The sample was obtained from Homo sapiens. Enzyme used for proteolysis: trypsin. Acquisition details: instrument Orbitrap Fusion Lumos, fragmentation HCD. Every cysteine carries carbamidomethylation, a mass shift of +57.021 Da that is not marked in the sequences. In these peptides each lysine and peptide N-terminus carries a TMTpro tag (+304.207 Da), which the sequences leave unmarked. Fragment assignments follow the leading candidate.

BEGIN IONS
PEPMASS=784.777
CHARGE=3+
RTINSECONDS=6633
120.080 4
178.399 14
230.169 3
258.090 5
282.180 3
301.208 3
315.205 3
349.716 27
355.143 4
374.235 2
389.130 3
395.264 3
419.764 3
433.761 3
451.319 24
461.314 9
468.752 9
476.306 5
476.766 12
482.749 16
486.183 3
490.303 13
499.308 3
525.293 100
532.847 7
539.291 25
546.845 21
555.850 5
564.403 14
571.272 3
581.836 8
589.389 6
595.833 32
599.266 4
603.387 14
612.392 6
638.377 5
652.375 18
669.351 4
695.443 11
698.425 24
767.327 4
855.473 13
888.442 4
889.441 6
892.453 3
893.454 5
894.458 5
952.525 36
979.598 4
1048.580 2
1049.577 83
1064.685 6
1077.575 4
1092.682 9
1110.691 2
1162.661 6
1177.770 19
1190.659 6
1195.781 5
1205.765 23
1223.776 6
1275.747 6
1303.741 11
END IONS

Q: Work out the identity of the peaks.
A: 258.09 (PC internal) | 282.18 (PAL internal) | 315.21 (b3(2+)) | 349.72 (b4-H3PO4(2+)) | 355.14 (PPC internal) | 389.13 (PCM internal) | 395.26 (PALL internal) | 433.76 (b6-H3PO4(2+)) | 451.32 (y1) | 461.31 (b1) | 476.77 (y5(2+)) | 482.75 (b6(2+)) | 486.18 (PPCM internal) | 490.30 (b7-H3PO4(2+)) | 525.29 (y6(2+)) | 539.29 (b7(2+)) | 546.85 (b8-H3PO4(2+)) | 564.40 (y2) | 581.84 (y7(2+)) | 595.83 (b8(2+)) | 599.27 (PPCML internal) | 603.39 (b9-H3PO4(2+)) | 638.38 (y8(2+)) | 652.38 (b9(2+)) | 695.44 (y3) | 698.43 (b4-H3PO4) | 855.47 (y4) | 893.45 (b5) | 894.46 (b5 iso1) | 952.53 (y5) | 979.60 (b7-H3PO4) | 1049.58 (y6) | 1077.58 (b7) | 1092.68 (b8-H3PO4) | 1162.66 (y7) | 1190.66 (b8) | 1205.77 (b9-H3PO4) | 1275.75 (y8) | 1303.74 (b9)

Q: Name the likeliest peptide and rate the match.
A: {"RPAS(ph)PALLLPPCMLK": 0.99}

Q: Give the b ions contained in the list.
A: b1, b3, b5, b6, b7, b8 and b9.

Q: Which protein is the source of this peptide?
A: Transcription factor IIIB 50 kDa subunit (BRF2, Q9HAW0), residues 350 to 364.